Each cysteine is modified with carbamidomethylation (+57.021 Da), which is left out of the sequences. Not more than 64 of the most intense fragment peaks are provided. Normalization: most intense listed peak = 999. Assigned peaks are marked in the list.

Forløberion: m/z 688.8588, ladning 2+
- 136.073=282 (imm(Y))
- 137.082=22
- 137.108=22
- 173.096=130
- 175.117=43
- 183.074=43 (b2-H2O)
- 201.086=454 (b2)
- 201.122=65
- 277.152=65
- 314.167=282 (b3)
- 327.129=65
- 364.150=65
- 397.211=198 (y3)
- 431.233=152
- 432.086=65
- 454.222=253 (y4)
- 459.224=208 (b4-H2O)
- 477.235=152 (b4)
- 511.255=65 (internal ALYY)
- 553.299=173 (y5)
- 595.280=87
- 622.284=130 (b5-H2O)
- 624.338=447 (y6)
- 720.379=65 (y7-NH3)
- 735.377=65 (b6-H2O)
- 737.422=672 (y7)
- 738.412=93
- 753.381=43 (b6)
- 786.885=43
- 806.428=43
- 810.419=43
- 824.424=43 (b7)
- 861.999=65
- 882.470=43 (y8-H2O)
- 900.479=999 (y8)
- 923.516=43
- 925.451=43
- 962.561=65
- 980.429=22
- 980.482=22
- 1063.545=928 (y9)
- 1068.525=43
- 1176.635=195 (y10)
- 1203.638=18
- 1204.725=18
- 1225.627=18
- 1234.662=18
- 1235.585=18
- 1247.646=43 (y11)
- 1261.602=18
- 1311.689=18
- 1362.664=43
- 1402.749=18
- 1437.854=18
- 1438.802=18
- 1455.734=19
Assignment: EALYYLAVGSYK
Match probability: 99%
Molecular formula: C66H97N13O19; Precursor error: +0.5 ppm; Matched intensity: 79%; Cleavages seen: 9 of 11; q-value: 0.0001; Order not shown by the fragments: S10-K12

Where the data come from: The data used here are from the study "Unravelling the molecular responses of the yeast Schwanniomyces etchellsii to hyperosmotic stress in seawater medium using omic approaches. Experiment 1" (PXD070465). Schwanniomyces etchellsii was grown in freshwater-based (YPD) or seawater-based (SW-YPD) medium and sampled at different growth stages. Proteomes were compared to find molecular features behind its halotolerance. Experimental condition: organism: Schwanniomyces etchellsii; strain: CECT 11406; material: yeast cells. Peptides were generated by digestion with trypsin. Run on TripleTOF 6600+.